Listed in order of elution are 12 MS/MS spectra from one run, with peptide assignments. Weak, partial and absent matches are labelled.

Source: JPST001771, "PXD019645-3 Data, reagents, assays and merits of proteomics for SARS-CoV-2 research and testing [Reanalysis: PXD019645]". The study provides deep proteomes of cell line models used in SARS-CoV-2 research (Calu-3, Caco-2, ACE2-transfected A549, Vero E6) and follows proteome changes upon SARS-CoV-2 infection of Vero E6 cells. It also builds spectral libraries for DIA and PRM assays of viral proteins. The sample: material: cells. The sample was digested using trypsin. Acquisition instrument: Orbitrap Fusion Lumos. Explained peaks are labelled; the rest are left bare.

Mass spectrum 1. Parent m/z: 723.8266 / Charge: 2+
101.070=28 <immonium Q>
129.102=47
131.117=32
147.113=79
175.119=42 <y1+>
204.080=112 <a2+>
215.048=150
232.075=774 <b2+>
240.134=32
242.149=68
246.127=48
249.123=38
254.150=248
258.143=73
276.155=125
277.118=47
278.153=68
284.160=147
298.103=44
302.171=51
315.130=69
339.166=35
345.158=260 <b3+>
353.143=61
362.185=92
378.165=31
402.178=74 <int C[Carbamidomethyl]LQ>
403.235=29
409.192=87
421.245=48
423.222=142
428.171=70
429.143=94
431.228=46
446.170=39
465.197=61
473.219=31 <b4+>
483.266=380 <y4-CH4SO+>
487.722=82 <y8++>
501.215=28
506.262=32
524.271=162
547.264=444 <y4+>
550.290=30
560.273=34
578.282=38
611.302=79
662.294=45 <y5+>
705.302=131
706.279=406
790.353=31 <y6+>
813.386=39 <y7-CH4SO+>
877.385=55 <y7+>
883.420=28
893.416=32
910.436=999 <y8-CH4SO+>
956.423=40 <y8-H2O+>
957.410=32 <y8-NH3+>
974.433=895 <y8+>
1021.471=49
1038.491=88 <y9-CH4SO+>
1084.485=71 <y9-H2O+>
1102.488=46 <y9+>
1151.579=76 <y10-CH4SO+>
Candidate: AC[Carbamidomethyl]LQPSQDPQM[Oxidation]R - 0.99

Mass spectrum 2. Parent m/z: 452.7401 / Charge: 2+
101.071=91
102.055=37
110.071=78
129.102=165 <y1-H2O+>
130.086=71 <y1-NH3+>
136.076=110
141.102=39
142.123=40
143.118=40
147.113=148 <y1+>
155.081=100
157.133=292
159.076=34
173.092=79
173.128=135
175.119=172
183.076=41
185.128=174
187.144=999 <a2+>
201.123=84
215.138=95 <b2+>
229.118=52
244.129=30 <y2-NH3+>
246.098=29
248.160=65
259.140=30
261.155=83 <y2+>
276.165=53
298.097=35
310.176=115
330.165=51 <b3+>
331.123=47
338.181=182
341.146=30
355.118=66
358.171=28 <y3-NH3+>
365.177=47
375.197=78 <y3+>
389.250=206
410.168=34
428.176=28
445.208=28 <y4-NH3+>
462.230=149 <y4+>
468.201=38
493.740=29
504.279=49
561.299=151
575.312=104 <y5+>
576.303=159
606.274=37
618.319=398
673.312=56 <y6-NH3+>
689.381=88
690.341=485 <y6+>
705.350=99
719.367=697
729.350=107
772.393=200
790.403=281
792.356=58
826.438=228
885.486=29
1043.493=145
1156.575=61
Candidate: TIDLSNNK - 0.99
Likely co-fragmented peptide: EALGC[Carbamidomethyl]HIEQATK [z=3] - 248.160 y2+; 689.381 y6+; 826.438 y7+; 1043.493 y9+; 1156.575 y10+

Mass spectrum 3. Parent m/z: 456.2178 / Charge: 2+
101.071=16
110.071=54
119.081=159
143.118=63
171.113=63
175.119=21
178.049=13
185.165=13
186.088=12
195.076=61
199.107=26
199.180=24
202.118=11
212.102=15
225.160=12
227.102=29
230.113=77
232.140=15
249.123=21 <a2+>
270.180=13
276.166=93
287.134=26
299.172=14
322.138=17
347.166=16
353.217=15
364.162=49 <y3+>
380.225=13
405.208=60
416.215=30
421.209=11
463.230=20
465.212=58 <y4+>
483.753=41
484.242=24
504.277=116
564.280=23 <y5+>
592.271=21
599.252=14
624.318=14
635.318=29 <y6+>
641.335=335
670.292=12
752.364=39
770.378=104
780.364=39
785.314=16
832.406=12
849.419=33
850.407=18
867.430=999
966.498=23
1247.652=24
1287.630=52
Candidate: EFAVTGC[Carbamidomethyl]K - 0.90

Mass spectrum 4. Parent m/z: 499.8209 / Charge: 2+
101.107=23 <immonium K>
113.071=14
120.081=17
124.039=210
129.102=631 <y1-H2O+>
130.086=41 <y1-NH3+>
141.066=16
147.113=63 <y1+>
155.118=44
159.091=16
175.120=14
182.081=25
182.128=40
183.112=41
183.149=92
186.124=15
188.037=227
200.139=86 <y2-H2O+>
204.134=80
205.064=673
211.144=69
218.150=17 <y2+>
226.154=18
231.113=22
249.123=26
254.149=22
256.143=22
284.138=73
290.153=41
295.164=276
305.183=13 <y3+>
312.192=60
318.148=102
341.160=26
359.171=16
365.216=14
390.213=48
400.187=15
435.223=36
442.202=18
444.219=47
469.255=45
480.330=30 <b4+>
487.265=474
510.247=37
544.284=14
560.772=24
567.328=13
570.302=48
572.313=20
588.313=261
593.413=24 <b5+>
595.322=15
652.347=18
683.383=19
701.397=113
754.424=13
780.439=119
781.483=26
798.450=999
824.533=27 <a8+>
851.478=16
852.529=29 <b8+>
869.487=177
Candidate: RIPIITSAK - 0.90

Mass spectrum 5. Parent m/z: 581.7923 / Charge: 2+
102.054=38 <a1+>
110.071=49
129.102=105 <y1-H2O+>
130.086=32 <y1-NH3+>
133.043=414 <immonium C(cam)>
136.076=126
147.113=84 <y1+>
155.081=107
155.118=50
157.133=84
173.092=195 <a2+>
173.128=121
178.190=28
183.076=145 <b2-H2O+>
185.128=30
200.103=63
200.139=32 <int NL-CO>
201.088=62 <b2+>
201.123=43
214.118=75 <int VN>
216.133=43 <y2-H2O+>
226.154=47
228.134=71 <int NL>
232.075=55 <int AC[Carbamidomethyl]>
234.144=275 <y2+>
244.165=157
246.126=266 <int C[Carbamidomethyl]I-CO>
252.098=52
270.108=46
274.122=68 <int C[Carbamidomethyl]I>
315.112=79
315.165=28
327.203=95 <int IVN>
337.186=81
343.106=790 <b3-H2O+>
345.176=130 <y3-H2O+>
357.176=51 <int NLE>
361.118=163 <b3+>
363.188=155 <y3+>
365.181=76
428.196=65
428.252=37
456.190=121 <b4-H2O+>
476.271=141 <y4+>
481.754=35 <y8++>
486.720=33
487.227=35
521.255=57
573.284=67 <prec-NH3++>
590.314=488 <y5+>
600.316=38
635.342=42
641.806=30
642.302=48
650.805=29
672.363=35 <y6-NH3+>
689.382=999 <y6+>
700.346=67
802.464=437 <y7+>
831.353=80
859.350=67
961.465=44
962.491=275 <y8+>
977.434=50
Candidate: EAC[Carbamidomethyl]IVNLESK - 0.99

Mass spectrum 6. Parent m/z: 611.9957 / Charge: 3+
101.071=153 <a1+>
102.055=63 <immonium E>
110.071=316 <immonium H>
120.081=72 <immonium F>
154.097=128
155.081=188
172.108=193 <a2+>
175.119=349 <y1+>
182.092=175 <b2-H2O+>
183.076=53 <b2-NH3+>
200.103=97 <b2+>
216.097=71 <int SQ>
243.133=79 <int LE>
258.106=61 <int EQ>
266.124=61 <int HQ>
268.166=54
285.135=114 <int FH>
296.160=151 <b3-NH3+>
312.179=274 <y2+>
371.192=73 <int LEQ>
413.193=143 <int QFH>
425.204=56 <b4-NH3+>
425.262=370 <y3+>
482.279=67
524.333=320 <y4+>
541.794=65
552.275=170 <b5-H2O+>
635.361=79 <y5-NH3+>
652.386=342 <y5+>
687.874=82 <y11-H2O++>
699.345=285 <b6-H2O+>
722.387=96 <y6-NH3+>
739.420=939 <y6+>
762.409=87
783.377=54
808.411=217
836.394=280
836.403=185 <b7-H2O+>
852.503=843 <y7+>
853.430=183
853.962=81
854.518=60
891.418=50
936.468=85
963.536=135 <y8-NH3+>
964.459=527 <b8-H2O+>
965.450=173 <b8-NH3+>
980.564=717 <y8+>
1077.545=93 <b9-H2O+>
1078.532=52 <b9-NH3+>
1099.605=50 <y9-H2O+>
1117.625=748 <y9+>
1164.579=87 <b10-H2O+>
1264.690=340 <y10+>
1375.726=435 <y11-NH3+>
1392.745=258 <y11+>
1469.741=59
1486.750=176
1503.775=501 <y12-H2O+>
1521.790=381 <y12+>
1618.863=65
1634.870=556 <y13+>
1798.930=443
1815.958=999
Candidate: QALEQFHQLSQVLHR - 0.99

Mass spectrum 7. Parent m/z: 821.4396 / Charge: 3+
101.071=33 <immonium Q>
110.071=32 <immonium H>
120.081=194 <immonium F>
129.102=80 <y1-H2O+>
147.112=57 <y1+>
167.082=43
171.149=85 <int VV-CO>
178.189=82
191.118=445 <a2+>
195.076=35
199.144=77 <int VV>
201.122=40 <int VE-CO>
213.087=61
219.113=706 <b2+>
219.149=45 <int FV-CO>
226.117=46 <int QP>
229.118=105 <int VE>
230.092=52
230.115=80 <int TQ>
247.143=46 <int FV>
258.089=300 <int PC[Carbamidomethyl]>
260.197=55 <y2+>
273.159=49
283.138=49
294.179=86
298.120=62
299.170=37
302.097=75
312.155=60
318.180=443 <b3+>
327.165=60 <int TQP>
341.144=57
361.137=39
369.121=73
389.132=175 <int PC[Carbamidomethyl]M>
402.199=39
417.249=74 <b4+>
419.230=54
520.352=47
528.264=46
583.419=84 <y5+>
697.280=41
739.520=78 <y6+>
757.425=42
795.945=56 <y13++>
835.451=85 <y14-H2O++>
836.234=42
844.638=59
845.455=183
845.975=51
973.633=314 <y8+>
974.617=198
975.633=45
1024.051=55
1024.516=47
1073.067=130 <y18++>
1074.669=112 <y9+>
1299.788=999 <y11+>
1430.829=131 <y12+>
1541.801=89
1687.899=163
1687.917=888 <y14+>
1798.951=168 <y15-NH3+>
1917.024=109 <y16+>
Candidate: AFVVETQPC[Carbamidomethyl]MPQTPHRPLILK - 0.99

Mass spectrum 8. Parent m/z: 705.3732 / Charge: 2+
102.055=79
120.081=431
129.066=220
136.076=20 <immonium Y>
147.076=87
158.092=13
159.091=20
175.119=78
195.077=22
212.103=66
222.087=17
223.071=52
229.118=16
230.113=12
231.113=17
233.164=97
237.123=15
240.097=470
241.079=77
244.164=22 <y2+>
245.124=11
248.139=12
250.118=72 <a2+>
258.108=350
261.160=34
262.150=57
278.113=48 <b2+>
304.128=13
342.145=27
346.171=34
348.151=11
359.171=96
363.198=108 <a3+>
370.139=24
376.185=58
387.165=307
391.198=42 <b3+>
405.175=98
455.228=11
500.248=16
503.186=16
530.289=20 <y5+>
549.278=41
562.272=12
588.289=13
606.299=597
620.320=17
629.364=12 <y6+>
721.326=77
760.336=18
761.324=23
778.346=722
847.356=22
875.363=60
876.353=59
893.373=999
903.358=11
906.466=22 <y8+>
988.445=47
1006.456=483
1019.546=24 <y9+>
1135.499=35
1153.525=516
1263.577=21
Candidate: NYILNYVASQPK - 0.55

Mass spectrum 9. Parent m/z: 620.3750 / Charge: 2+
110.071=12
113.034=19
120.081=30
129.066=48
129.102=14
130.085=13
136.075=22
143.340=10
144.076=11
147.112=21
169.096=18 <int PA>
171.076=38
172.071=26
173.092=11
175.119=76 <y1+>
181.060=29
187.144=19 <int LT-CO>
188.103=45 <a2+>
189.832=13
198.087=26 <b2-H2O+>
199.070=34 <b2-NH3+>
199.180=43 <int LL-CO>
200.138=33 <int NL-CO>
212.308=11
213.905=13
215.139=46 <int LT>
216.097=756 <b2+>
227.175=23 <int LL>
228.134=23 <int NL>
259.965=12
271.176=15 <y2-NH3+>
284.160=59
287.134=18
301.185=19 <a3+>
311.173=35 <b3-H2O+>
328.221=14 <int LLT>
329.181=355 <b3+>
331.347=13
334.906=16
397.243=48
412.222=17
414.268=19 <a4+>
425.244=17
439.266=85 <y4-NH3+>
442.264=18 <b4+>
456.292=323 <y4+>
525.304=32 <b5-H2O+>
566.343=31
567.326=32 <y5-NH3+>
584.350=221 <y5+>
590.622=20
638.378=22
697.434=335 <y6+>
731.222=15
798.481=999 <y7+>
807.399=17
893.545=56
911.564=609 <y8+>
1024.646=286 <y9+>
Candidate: TNLLTLQPALR - 0.99

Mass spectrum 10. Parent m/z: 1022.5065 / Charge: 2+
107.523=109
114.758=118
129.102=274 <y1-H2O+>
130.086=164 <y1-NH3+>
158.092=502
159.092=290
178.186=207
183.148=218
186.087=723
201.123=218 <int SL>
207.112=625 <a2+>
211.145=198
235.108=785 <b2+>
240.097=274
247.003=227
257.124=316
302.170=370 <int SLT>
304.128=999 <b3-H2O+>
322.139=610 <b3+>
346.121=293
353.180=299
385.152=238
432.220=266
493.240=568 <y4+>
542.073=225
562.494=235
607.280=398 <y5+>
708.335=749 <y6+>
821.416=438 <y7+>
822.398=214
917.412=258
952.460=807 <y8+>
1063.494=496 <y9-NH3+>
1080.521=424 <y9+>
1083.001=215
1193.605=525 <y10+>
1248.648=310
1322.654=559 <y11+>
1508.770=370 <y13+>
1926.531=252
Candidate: SFSLTSVELQMLTNSC[Carbamidomethyl]VK - 0.99

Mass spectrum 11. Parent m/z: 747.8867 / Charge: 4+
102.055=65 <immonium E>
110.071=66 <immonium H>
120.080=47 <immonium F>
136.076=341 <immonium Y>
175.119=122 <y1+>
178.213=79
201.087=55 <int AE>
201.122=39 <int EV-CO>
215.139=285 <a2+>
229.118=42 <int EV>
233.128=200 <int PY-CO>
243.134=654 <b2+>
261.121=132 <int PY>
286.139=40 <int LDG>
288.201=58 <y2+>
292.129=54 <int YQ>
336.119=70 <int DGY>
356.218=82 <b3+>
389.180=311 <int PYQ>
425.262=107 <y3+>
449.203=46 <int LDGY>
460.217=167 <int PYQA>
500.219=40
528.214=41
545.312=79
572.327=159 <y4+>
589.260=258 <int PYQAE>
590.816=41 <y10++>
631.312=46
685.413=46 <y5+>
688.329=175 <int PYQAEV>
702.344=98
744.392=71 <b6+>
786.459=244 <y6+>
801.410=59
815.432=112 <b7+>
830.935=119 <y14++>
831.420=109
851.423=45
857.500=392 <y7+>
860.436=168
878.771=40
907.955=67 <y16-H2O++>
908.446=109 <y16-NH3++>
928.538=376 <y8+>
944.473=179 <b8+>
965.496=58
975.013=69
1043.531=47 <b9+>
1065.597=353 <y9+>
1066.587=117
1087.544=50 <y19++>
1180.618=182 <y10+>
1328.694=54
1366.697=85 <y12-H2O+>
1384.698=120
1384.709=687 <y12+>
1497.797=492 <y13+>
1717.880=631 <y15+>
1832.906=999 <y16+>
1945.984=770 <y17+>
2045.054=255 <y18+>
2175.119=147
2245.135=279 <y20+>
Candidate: LEIPYQAEVLDGYLGFDHAATLFHIR - 0.99

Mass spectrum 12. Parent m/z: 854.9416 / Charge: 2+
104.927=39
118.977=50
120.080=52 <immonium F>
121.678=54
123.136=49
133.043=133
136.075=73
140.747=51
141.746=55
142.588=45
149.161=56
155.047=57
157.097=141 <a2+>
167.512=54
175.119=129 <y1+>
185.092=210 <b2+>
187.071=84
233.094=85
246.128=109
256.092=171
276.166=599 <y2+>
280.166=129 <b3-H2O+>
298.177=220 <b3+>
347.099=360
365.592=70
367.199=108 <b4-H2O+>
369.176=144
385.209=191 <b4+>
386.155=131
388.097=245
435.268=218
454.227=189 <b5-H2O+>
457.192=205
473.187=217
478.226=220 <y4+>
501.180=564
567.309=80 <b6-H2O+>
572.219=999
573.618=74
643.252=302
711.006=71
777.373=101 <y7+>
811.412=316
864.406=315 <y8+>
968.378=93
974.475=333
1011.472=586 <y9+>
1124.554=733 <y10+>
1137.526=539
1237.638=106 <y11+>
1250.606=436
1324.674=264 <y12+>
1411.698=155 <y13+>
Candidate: SPLSSILFSALDSDTR - 0.99